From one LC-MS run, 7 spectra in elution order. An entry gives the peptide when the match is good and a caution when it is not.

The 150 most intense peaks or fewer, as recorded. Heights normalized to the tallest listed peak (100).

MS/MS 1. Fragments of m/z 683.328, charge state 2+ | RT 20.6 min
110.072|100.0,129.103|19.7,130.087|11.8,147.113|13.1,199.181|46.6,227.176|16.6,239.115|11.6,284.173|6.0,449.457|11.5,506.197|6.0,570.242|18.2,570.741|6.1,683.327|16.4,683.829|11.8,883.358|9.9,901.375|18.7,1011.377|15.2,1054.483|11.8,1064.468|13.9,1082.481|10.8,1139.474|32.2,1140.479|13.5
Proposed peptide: LITHEESYSHK + a sodium ion in place of a proton (+21.982 Da) (site open)
Reliability: 0.40
Competing matches: something unlisted (confidence 0.60)
Annotation: 147.113 is y1+, 284.173 is y2+, 901.375 is y7+, 1139.474 is y9+, 570.242 is y9++, 227.176 is b2+, 1082.481 is b9+, 129.103 is y1-H2O+, 130.087 is y1-NH3+, 883.358 is y7-H2O+, 1064.468 is b9-H2O+, 199.181 is a2+, 1054.483 is a9+, 683.327 is prec++, 239.115 is TH internal, 110.072 is H immonium, 570.741 is y9++ isotope, 683.829 is prec++ isotope, 1140.479 is y9+ isotope

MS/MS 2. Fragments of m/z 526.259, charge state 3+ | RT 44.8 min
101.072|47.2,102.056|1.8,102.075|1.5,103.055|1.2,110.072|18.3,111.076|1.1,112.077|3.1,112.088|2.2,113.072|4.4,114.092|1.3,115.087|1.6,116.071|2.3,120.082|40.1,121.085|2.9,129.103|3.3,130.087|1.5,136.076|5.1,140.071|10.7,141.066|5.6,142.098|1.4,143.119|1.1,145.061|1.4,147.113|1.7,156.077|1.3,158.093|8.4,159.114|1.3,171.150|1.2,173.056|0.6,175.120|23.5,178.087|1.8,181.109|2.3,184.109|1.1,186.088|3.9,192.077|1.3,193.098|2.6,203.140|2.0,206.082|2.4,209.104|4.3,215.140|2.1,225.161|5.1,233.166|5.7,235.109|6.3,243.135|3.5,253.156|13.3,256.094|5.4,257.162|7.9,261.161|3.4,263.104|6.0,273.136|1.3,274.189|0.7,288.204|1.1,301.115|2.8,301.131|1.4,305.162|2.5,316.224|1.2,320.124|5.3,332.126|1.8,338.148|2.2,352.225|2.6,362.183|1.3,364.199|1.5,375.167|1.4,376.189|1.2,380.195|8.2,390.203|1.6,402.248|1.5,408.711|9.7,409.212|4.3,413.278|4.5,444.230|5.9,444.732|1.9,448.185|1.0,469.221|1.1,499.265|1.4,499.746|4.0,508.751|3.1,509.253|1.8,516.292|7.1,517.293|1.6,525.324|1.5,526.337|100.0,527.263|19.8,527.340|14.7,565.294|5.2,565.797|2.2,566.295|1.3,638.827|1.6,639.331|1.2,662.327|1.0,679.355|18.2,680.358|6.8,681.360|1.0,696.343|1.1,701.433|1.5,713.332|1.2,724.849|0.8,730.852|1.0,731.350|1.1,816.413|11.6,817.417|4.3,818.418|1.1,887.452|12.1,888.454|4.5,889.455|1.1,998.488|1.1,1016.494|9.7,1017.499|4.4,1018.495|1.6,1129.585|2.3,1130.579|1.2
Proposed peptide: [Carbamidomethyl]-AGDFLEAHYNNLR
Reliability: 0.85
Competing matches: something unlisted (confidence 0.15)
Theoretical neutral mass: 1575.7430 Da | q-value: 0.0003 | Source protein: Complement C3 (C3, A0A9L0RG95) | Location: 1245-1257
Annotation: 175.120 is y1+, 288.204 is y2+, 402.248 is y3+, 516.292 is y4+, 679.355 is y5+, 816.413 is y6+, 408.711 is y6++, 887.452 is y7+, 444.230 is y7++, 1016.494 is y8+, 508.751 is y8++, 1129.585 is y9+, 565.294 is y9++, 638.827 is y10++, 696.343 is y11++, 724.849 is y12++, 186.088 is b2+, 301.115 is b3+, 448.185 is b4+, 499.265 is y4-NH3+, 662.327 is y5-NH3+, 998.488 is y8-H2O+, 499.746 is y8-H2O++, 101.072 is a1+, 158.093 is a2+, 145.061 is GD-CO internal, 173.056 is GD internal, 181.109 is AH-CO internal, 209.104 is AH internal, 215.140 is LE-CO internal, 233.166 is FL-CO internal, 235.109 is DF-CO internal, 243.135 is LE internal, 261.161 is FL internal, 263.104 is DF internal, 273.136 is HY-CO internal, 301.131 is HY internal, 320.124 is GDF internal, 338.148 is EAH internal, 376.189 is DFL internal, 390.203 is FLE internal, 102.056 is E immonium, 110.072 is H immonium, 112.088 is R-NH3 immonium, 120.082 is F immonium, 136.076 is Y immonium, 102.075 is a1+ isotope, 111.076 is H immonium isotope, 121.085 is F immonium isotope, 409.212 is y6++ isotope, 444.732 is y7++ isotope, 509.253 is y8++ isotope, 517.293 is y4+ isotope, 565.797 is y9++ isotope, 566.295 is y9++ 2nd isotope, 639.331 is y10++ isotope, 680.358 is y5+ isotope, 681.360 is y5+ 2nd isotope, 817.417 is y6+ isotope, 818.418 is y6+ 2nd isotope, 888.454 is y7+ isotope, 889.455 is y7+ 2nd isotope, 1017.499 is y8+ isotope, 1018.495 is y8+ 2nd isotope, 1130.579 is y9+ isotope

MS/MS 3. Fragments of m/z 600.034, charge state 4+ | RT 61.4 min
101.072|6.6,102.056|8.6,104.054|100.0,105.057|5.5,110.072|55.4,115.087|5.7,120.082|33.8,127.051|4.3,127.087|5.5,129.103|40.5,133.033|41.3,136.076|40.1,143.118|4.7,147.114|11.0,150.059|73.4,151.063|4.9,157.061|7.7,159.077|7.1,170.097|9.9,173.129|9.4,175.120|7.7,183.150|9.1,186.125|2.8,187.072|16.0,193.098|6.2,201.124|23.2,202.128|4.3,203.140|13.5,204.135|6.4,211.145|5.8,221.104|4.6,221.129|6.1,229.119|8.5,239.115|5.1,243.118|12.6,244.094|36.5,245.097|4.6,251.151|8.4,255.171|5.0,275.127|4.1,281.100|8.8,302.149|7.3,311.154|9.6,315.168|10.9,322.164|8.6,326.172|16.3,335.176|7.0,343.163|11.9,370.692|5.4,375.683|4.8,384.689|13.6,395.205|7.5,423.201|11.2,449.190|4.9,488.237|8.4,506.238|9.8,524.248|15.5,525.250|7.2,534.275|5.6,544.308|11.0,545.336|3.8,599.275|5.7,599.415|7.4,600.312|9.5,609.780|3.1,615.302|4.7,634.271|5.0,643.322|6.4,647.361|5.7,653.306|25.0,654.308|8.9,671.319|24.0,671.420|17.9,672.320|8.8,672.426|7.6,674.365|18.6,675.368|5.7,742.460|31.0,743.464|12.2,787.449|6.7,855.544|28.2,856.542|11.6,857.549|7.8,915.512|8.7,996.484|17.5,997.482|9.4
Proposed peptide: GDIHTFPLDLSNSAHHSLSSMM
Reliability: 0.90
Theoretical neutral mass: 2396.0889 Da | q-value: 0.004 | Source protein: Immunoglobulin heavy constant mu (IGHM, H9GZQ9) | Location: 177-198
Annotation: 150.059 is y1+, 281.100 is y2+, 423.201 is b4+, 524.248 is b5+, 671.319 is b6+, 384.689 is b7++, 996.484 is b9+, 506.238 is b5-H2O+, 653.306 is b6-H2O+, 375.683 is b7-H2O++, 395.205 is a4+, 643.322 is a6+, 315.168 is LSN internal, 326.172 is PLD internal, 104.054 is M immonium, 110.072 is H immonium, 120.082 is F immonium, 105.057 is M immonium isotope, 151.063 is y1+ isotope, 525.250 is b5+ isotope, 654.308 is b6-H2O+ isotope, 672.320 is b6+ isotope, 997.482 is b9+ isotope

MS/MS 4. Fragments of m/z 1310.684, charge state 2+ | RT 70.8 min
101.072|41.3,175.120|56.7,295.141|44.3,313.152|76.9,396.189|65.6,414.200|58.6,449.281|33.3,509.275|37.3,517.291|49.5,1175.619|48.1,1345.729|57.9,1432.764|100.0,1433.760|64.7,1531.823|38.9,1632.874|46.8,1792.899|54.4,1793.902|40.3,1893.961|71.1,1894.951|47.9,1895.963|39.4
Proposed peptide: PSQTLSLTC[Carbamidomethyl]TVSGLSLSSNAVGWVR
Reliability: 0.90
Theoretical neutral mass: 2619.3327 Da | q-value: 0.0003 | Source protein: Ig-like domain-containing protein (A0A3Q2HY39) | Location: 33-57
Annotation: 175.120 is y1+, 517.291 is y4+, 1175.619 is y11+, 1345.729 is y13+, 1432.764 is y14+, 1531.823 is y15+, 1632.874 is y16+, 1792.899 is y17+, 1893.961 is y18+, 313.152 is b3+, 414.200 is b4+, 295.141 is b3-H2O+, 396.189 is b4-H2O+, 509.275 is b5-H2O+, 101.072 is Q immonium, 1433.760 is y14+ isotope, 1793.902 is y17+ isotope, 1894.951 is y18+ isotope, 1895.963 is y18+ 2nd isotope

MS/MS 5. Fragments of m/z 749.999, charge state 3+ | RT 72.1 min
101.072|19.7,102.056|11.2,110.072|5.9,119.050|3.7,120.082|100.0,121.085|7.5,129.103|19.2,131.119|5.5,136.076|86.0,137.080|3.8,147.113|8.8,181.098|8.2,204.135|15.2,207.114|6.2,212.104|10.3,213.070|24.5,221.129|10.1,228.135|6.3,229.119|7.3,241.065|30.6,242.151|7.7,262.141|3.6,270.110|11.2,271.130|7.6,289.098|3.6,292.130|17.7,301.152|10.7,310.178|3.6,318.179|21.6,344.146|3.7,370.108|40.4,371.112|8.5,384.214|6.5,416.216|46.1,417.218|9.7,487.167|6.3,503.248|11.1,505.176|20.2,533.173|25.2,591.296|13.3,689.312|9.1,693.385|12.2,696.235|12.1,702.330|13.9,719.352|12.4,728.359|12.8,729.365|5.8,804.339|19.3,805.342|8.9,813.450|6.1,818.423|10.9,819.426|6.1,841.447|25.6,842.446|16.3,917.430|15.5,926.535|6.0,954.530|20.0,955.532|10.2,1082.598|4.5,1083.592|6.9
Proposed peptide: C[Pyro-carbamidomethyl]PEYYQLDGSSFVQC[Carbamidomethyl]INGK
Reliability: 0.75
Competing matches: something unlisted (confidence 0.25)
Annotation: 147.113 is y1+, 204.135 is y2+, 318.179 is y3+, 591.296 is y5+, 719.352 is y6+, 818.423 is y7+, 241.065 is b2+, 370.108 is b3+, 533.173 is b4+, 696.235 is b5+, 129.103 is y1-H2O+, 301.152 is y3-NH3+, 702.330 is y6-NH3+, 213.070 is a2+, 505.176 is a4+, 228.135 is VQ internal, 229.119 is LD internal, 242.151 is QL internal, 289.098 is QC[Carbamidomethyl] internal, 292.130 is YQ internal, 101.072 is Q immonium, 102.056 is E immonium, 120.082 is F immonium, 136.076 is Y immonium, 121.085 is F immonium isotope, 137.080 is Y immonium isotope, 371.112 is b3+ isotope, 819.426 is y7+ isotope

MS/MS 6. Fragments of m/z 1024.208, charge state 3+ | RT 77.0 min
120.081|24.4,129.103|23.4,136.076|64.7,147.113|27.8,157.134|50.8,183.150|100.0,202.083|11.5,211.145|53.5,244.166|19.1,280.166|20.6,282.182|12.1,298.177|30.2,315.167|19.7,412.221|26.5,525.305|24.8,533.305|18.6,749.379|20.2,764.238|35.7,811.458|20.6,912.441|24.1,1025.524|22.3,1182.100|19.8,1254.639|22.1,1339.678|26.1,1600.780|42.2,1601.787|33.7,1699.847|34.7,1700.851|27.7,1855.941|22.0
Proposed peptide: ALPLSNLYETLGVVGSTTTQLYTDRTEK
Reliability: 0.90
Theoretical neutral mass: 3069.5870 Da | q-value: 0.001 | Source protein: Transforming growth factor-beta-induced protein ig-h3 (TGFBI, F6UMQ4) | Location: 100-127
Annotation: 147.113 is y1+, 533.305 is y4+, 749.379 is y6+, 912.441 is y7+, 1254.639 is y10+, 1600.780 is y14+, 1699.847 is y15+, 1855.941 is y17+, 282.182 is b3+, 129.103 is y1-H2O+, 157.134 is a2+, 183.150 is LP-CO internal, 202.083 is SN internal, 211.145 is LP internal, 280.166 is PLS-H2O internal, 298.177 is PLS internal, 315.167 is LSN internal, 412.221 is PLSN internal, 525.305 is PLSNL internal, 136.076 is Y immonium, 1601.787 is y14+ isotope, 1700.851 is y15+ isotope

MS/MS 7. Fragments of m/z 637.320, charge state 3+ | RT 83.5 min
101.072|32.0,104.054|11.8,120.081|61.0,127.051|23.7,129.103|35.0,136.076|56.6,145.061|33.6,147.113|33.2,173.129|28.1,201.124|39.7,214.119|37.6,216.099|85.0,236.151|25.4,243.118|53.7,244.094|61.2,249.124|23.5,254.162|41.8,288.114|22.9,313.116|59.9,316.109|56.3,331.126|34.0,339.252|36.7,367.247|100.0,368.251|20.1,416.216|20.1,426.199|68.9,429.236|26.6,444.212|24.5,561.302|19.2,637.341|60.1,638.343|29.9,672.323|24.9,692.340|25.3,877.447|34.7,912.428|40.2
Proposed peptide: [Carbamidomethyl]-DASLLDVVQGYMQQASK
Reliability: 0.75
Competing matches: something unlisted (confidence 0.25)
Annotation: 147.113 is y1+, 561.302 is y5+, 692.340 is y6+, 912.428 is y8+, 244.094 is b2+, 331.126 is b3+, 444.212 is b4+, 672.323 is b6+, 129.103 is y1-H2O+, 416.216 is y4-NH3+, 313.116 is b3-H2O+, 426.199 is b4-H2O+, 145.061 is a1+, 216.099 is a2+, 173.129 is SL-CO internal, 201.124 is SL internal, 429.236 is SLLD internal, 101.072 is Q immonium, 104.054 is M immonium, 136.076 is Y immonium

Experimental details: The specimen is from Equus caballus. Recorded for this sample: material: synovial fluid; extract: ProteoMiner depleted. The protein sample was treated with trypsin for digestion. Instrument used: Q Exactive.